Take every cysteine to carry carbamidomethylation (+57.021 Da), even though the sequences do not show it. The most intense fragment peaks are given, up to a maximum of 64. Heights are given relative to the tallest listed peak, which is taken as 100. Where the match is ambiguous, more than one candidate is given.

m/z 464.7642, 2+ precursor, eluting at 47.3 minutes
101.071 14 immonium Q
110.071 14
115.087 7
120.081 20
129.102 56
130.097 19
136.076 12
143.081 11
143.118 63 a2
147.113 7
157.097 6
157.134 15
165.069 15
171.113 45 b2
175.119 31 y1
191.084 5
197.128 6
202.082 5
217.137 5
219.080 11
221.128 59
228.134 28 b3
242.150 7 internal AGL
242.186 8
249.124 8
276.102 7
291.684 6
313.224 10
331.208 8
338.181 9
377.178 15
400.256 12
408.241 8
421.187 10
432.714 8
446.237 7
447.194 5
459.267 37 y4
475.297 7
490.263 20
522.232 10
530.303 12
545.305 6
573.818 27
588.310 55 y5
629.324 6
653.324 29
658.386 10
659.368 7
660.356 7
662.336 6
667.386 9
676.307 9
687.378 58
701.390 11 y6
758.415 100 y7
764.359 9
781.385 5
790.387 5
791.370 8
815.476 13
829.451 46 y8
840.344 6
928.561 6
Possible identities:
1. VAGLEGQVR: 99%
Monoisotopic mass: 927.5138 Da
Mass error: +0.1 ppm
Intensity explained: 39%
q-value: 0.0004
Observed mass: 927.514 Da
Residues the ladder does not order: G6-V8
Apparently also in the isolation window: M(ox)QYLSDR (2+), giving b2 276.102, y3 377.178, y4 490.263, y5 653.324, y6 781.385

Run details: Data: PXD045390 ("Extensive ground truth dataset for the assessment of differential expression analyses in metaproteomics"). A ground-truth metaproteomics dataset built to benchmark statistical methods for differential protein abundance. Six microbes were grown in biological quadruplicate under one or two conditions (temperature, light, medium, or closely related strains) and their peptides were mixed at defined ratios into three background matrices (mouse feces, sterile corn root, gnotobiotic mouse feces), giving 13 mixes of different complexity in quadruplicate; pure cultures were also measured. FASP (pure cultures, matrix 1) or S-Trap (matrices 2, 3) lysis and tryptic digestion, C18 desalting; peptides mixed at defined ratios; 1 µg on 75 cm C18 nanoLC, 140 min gradient, Orbitrap Exploris 480 DDA top15. Digestion: trypsin. Instrument and fragmentation method: Orbitrap Exploris 480, HCD.